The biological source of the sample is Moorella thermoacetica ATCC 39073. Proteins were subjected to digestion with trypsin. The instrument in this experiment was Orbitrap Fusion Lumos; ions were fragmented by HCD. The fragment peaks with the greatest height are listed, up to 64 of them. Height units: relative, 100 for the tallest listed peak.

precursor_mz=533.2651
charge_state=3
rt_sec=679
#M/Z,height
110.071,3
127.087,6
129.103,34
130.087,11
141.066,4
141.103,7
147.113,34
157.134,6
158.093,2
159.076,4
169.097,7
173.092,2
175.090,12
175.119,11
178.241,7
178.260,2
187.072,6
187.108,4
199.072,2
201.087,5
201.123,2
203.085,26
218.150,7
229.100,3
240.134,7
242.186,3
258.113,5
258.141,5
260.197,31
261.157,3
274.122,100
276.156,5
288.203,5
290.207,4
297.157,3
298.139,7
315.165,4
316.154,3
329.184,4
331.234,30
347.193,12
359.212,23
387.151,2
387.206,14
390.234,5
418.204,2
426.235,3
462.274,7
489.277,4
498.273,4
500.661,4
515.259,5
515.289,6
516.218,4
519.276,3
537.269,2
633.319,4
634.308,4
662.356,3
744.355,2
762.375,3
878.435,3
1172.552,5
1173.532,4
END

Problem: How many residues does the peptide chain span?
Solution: 15 amino acid residues.

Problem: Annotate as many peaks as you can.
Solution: 129.103 = y1-H2O | 130.087 = y1-NH3 | 141.103 = a2 | 147.113 = y1 | 169.097 = b2 | 187.108 = y4-NH3++ | 298.139 = b3 | 390.234 = y4 | 426.235 = b4 | 519.276 = y5 | 633.319 = y6 | 744.355 = y7-NH3 | 1172.552 = y11

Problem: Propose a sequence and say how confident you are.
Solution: PAEKPAENQNESGVK
Conf.: firm, 99%

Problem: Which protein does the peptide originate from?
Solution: 4-hydroxy-3-methylbut-2-enyl diphosphate reductase (ispH, Q2RIU7), residues 705 to 719 (other genes whose proteins hold it: 1).